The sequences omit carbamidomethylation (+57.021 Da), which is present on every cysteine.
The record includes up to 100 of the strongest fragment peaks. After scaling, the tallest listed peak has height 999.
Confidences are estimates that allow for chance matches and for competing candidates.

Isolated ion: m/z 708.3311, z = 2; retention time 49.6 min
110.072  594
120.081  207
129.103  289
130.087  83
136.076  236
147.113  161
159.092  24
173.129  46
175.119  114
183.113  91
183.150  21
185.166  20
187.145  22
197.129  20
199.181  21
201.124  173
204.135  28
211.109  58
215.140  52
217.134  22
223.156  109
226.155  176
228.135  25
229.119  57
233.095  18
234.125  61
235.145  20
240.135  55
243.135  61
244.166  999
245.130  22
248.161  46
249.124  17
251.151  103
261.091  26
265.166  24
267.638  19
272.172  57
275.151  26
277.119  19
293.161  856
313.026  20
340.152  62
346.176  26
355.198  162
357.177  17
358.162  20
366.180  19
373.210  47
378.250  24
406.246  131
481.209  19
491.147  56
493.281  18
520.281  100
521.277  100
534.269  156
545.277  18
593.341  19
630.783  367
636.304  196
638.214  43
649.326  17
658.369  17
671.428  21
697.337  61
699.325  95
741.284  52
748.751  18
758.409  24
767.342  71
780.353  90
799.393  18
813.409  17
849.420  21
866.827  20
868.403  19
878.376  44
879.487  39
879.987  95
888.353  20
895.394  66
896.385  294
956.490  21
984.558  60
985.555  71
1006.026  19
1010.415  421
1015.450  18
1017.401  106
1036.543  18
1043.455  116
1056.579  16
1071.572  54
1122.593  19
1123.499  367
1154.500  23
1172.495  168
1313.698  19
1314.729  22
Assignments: y1 at 147.113 | y2 at 244.166 | y3 at 373.210 | y4 at 520.281 | y5 at 649.326 | y6 at 780.353 | y7 at 895.394 | y8 at 1010.415 | y9 at 1123.499 | y10^2 at 630.783 | b2 at 293.161 | b3 at 406.246 | b4 at 521.277 | b5 at 636.304 | b6 at 767.342 | b7 at 896.385 | b8 at 1043.455 | b9 at 1172.495 | y1-H2O at 129.103 | y1-NH3 at 130.087 | y2-H2O at 226.155 | y3-H2O at 355.198 | b2-H2O at 275.151 | b7-H2O at 878.376 | b9-H2O at 1154.500 | a2 at 265.166 | a3 at 378.250 | a4 at 493.281 | p-H2O^2 at 699.325 | internal ID-CO at 201.124 | internal HI-CO at 223.156 | internal ID at 229.119 | internal ME-CO at 233.095 | internal EF-CO at 249.124 | internal HI at 251.151 | internal ME at 261.091 | internal EF at 277.119 | internal HID at 366.180 | internal HIDD at 481.209 | internal DDME at 491.147 | immonium H at 110.072 | immonium F at 120.081
Hits: {"(+42.01)-LHIDDMEFEPK": 0.99}
Mods: acetylation on the N-terminus
Molecular formula: C63H94N14O21S
Cleavages seen: 10 of 10
Species: Homo sapiens

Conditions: Sampled organism(s): Homo sapiens. Peptides were generated by digestion with trypsin. These are HCD spectra.